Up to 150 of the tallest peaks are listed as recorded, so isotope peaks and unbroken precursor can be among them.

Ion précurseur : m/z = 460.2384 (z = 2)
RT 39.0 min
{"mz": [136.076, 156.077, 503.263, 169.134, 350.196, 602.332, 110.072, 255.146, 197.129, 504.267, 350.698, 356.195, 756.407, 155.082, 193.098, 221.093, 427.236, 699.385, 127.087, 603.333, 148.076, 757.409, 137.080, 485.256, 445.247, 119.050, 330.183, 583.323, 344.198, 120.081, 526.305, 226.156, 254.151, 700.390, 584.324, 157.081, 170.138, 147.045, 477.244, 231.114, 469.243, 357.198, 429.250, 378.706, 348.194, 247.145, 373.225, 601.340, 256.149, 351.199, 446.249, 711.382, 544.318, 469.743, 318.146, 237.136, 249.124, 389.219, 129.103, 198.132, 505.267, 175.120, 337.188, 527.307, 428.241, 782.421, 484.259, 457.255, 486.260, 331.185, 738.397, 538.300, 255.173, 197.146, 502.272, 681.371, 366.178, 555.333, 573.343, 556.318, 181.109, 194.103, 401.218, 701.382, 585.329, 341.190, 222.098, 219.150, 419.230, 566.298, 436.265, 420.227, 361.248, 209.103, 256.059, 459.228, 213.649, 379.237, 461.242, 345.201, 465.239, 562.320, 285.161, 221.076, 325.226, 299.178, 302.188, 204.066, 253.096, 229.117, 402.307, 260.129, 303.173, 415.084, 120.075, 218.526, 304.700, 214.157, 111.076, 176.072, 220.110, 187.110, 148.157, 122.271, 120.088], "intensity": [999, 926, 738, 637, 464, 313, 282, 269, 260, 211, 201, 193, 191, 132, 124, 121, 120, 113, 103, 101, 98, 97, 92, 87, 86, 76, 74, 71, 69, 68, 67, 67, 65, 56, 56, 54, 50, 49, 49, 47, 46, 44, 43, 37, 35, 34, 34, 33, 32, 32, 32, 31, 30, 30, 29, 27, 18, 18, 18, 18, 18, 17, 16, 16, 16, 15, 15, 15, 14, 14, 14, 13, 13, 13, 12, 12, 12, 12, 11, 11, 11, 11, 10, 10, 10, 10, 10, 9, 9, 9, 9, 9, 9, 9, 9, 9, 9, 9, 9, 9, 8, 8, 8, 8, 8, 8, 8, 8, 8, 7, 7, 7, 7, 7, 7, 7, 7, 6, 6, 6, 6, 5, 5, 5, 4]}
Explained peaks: 156.077 is y1, 255.146 is y2, 356.195 is y3, 503.263 is y4, 602.332 is y5, 699.385 is y6, 350.196 is y6++, 756.407 is y7, 378.706 is y7++, 221.093 is b2, 318.146 is b3, 237.136 is y2-H2O, 485.256 is y4-H2O, 681.371 is y6-H2O, 341.190 is y6-H2O++, 738.397 is y7-H2O, 193.098 is a2, 127.087 is internal GP-CO, 155.082 is internal GP, 169.134 is internal PV-CO, 197.129 is internal PV, 219.150 is internal VF-CO, 231.114 is internal FT-H2O, 247.145 is internal VF, 249.124 is internal FT, 254.151 is internal GPV, 330.183 is internal VFT-H2O, 344.198 is internal PVF, 348.194 is internal VFT, 401.218 is internal GPVF, 445.247 is internal PVFT, 544.318 is internal PVFTV, 110.072 is immonium H, 120.081 is immonium F, 136.076 is immonium Y, 111.076 is immonium H M+1, 137.080 is immonium Y M+1, 157.081 is y1 M+1, 170.138 is internal PV-CO M+1, 194.103 is a2 M+1, 198.132 is internal PV M+1, 222.098 is b2 M+1, 256.149 is y2 M+1, 331.185 is internal VFT-H2O M+1, 345.201 is internal PVF M+1, 350.698 is y6++ M+1, 351.199 is y6++ M+2, 357.198 is y3 M+1, 446.249 is internal PVFT M+1, 486.260 is y4-H2O M+1, 504.267 is y4 M+1, 505.267 is y4 M+2, 603.333 is y5 M+1, 700.390 is y6 M+1, 757.409 is y7 M+1
Candidate: YGPVFTVH, 99%
Monoisotopic mass: 918.4600 Da; Precursor mass error: +2.5 ppm; Cleavages seen: 7 of 7; Protein: Cytochrome P450 2W1 (CYP2W1, Q8TAV3); Protein's organism: Homo sapiens; Precursor neutral mass: 918.462 Da; Stretches of unproven order: none

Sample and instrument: Derived from Homo sapiens. Fragmentation: HCD.